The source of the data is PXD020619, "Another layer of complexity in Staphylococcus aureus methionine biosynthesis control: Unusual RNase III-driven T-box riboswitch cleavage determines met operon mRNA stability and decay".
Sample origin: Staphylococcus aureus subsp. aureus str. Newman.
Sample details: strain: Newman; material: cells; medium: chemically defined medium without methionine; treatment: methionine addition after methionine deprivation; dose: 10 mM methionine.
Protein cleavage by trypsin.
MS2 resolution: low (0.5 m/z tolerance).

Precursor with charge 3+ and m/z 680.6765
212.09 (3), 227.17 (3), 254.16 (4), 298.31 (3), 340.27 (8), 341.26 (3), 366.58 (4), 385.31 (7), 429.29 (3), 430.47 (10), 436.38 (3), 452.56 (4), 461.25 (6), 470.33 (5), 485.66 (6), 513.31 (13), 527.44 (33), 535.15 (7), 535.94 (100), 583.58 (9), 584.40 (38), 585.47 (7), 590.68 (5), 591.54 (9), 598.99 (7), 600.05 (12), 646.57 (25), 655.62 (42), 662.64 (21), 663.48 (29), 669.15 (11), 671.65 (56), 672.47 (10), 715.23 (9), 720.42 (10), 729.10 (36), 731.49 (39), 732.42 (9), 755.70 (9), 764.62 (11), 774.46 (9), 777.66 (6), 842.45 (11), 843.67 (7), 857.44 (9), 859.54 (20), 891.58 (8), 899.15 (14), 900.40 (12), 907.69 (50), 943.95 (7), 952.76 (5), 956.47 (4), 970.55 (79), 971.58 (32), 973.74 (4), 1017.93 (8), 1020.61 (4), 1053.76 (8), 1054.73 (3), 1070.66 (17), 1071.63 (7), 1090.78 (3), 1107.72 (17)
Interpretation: IIAEHDYQPNQFAQSLR[Label:13C(6)15N(4)] - high, 99%
Mods: a heavy SILAC label on R17
Chemical formula: C84[13C]6H136N22[15N]4O28
Calculated monoisotopic mass: 2039.0100 Da
Explained intensity: 60%
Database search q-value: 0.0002
Protein match: Sucrose operon repressor (scrR, A0A0H3KE18)
Residues: 38-54
Taxon: Staphylococcus aureus
Residues the ladder does not order: A3-D6, P9-N10, S15-R17
Peak identities: 535.94 = y9++, 970.55 = b8+, 907.69 = y15++, 655.62 = b11++, 731.49 = y6+, 584.40 = y5+, 729.10 = b12++, 971.58 = b8+ iso1, 646.57 = b11-H2O++, 859.54 = y7+, 1070.66 = y9+, 513.31 = y4+, 600.05 = y10++, 764.62 = b13++, 842.45 = b7+, 430.47 = y7++, 591.54 = b10++, 732.42 = y6+ iso1, 340.27 = b6++, 585.47 = y5+ iso1, 385.31 = y3+, 1071.63 = y9+ iso1, 227.17 = b2+